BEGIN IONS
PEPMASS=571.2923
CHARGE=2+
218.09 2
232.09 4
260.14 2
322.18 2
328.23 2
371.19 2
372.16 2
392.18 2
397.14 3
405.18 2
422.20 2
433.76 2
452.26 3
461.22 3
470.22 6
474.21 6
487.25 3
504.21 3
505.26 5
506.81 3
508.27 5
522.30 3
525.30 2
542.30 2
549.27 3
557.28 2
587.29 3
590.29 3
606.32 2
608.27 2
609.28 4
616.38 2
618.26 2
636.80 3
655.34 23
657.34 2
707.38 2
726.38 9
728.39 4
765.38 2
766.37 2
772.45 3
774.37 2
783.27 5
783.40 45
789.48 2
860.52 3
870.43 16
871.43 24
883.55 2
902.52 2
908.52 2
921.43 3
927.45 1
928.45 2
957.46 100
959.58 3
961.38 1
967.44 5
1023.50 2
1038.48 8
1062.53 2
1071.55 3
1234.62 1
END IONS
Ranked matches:
#1 ALSSGAFWFR: 0.99
Elemental formula: C55H76N14O13
Precursor error: -1.4 ppm
Share of listed intensity explained: 57%
Backbone bonds with an ion: 7 of 9
Fragment annotation: internal-SSG = 232.09, y(2) = 322.18, y(8)-H2O++ = 470.22, b(6) = 487.25, y(3) = 508.27, y(4) = 655.34, y(5) = 726.38, y(6)-NH3 = 766.37, y(6) = 783.40, y(7) = 870.43, y(8) = 957.46

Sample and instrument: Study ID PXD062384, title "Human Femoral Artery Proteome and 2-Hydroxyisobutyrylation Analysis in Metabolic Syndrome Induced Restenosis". The sample comes from Homo sapiens. Proteolytic enzyme: trypsin. Note that the instrument was timsTOF Pro. Fragment m/z values are singly charged equivalents where a charge could be assigned, and as recorded otherwise.